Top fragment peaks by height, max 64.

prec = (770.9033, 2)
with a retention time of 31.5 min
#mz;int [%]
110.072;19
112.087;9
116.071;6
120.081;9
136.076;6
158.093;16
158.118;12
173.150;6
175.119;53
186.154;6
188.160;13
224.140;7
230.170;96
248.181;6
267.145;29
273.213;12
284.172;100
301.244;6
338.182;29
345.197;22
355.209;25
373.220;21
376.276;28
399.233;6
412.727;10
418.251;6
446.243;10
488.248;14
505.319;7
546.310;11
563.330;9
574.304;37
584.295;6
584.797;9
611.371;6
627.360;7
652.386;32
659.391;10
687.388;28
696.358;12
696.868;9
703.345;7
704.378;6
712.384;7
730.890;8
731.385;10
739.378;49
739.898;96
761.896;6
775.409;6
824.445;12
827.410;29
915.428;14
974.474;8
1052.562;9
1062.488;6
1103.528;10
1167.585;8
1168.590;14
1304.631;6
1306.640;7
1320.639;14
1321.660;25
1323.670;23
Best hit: no reliable match

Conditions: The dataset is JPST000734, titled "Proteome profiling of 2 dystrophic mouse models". This one is from Mus musculus. Conditions of this sample: strain: C57BL/6 background; material: tibialis anterior muscle; health: mixed: healthy and Duchenne muscular dystrophy models; time: 16 weeks of age; multiplexed genotypes: wild type, mdx, mdx52 (3 mice each); fraction: IEF fraction 31. For digestion, trypsin was used. Peptides were fragmented with HCD and the spectra were recorded on Q Exactive.